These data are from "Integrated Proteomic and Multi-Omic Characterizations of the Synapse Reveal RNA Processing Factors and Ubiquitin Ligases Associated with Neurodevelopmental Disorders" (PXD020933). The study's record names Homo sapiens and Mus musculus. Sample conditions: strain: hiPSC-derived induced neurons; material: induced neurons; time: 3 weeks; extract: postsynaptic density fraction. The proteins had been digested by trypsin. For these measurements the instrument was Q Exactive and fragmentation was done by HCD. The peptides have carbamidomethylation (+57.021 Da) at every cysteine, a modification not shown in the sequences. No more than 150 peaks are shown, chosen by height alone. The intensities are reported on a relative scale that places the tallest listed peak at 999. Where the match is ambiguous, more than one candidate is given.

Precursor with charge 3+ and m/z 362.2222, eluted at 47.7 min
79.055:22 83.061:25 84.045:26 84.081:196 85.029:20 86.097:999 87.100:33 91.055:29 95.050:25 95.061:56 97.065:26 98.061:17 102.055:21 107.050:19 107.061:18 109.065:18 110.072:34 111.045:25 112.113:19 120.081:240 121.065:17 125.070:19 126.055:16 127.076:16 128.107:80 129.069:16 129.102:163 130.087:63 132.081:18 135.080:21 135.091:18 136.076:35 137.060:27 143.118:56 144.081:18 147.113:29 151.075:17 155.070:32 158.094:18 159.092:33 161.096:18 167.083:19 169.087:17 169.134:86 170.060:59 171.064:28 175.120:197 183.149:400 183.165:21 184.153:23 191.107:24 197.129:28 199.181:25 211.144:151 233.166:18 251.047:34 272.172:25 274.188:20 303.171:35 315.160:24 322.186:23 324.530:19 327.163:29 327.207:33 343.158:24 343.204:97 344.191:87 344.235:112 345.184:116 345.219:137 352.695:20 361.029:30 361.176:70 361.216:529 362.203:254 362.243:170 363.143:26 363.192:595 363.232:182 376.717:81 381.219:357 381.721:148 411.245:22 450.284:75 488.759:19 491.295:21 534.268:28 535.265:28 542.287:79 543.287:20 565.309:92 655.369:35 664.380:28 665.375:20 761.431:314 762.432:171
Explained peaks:
- 175.12: y1
- 322.19: y2
- 450.28: y3
- 565.31: y4
- 664.38: y5
- 761.43: y6
- 381.22: y6++
- 324.53: y8+++
- 211.14: b2
- 158.09: y1-NH3
- 183.15: a2
- 169.13: int PV-CO
- 197.13: int PV
- 84.08: Imm-K-NH3
- 86.10: Imm-L/I
- 120.08: Imm-F
- 87.10: Imm-L/I iso1
- 184.15: a2 iso1
- 381.72: y6++ iso1
- 762.43: y6 iso1
Call: LPIPVDKFR
Certainty: very strong, 99%
Next best: none found
PTMs: none
Elemental formula: C52H85N13O12
Calculated mass: 1083.6441 Da
Bond coverage: 8 of 8
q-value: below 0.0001
Observed mass: 1083.645 Da
Stretches of unproven order: none